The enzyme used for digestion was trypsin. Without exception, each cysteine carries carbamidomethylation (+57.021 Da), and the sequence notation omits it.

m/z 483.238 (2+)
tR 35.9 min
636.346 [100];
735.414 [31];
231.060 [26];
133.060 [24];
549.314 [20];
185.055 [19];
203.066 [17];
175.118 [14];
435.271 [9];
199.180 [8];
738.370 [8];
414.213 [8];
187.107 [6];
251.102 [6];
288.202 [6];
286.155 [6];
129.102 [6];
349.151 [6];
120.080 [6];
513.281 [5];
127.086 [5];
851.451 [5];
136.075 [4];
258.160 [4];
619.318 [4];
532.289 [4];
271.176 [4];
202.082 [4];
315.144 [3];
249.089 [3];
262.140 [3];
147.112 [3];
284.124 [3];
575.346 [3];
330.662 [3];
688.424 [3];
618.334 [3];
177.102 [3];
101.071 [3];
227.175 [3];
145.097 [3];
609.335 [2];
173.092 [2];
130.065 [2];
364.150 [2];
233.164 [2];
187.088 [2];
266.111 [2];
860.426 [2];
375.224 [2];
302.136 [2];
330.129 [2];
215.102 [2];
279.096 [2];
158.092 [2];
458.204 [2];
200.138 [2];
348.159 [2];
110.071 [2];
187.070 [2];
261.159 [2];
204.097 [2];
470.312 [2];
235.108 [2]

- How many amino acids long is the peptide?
  It has 8 residues.

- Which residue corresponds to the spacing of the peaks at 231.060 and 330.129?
  Here the gap is 99.069, a match for valine (V) with its residue mass of 99.068.

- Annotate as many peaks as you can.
  175.118: y1 +R, 288.202: y2 +L, 435.271: y3 +F, 549.314: y4 +N, 636.346: y5 +S, 735.414: y6 +V, 231.060: b2 +DD, 330.129: b3 +V, 158.092: y1-NH3, 271.176: y2-NH3, 532.289: y4-NH3, 618.334: y5-H2O, 619.318: y5-NH3, 203.066: a2, 302.136: a3, 187.107: internal-VS, 202.082: internal-SN, 215.102: internal-DV, 233.164: internal-FL-CO, 261.159: internal-FL, 349.151: internal-SNF, 120.080: F immonium

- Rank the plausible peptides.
  DDVSNFLR 99%